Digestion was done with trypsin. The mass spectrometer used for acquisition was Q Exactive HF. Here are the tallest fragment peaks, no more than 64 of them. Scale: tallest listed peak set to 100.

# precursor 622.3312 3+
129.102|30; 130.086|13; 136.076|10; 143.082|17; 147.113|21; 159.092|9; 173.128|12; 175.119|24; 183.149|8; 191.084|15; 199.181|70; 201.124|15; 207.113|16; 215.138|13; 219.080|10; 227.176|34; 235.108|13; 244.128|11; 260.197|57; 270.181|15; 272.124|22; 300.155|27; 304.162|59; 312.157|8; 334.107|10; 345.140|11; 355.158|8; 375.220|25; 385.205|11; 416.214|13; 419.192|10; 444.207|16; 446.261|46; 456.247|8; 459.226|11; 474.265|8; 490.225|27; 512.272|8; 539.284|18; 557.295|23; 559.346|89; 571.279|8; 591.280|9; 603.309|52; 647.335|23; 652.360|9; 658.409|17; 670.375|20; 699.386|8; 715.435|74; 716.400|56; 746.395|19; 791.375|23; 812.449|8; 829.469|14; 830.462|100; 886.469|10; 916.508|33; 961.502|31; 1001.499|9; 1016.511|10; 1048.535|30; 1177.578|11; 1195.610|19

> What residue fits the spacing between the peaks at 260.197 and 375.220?
The spacing of 115.023 matches aspartate (D), whose residue mass is 115.027.

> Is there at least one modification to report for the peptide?
No, none.

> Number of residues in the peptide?
Number of residues: 18.

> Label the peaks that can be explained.
| m/z | ion |
|---|---|
| 830.462 | y8 |
| 559.346 | y5 |
| 715.435 | y7 |
| 199.181 | a2 |
| 260.197 | y2 |
| 446.261 | y4 |
| 227.176 | b2 |
| 961.502 | y9 |
| 129.102 | y1-H2O |
| 1048.535 | y10 |
| 300.155 | internal-IAD |
| 375.220 | y3 |
| 272.124 | internal-DGV |
| 147.113 | y1 |
| 670.375 | b7 |
| 1195.610 | y11 |
| 658.409 | y6 |
| 207.113 | internal-FS-CO |
| 270.181 | internal-GVI |
| 191.084 | internal-SM-CO |
| 130.086 | y1-NH3 |
| 235.108 | internal-FS |
| 345.140 | internal-ATDG |
| 385.205 | internal-DGVI |
| 886.469 | b9-H2O |
| 419.192 | internal-DGVF |
| 219.080 | internal-SM |
| 334.107 | internal-SMD |
| 652.360 | b7-H2O |
| 812.449 | y8-H2O |

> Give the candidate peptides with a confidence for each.
- LIATDGVFSMDGVIADLK (0.99)

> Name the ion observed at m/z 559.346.
What appears at m/z 559.346 is y5, namely the last 5 residues (IADLK), charge 1+.

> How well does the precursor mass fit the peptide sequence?
Calculated m/z: 622.3290; error: +3.5 ppm.

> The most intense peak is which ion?
At m/z 830.462: y8, corresponding to the last 8 residues (DGVIADLK), charge 1+.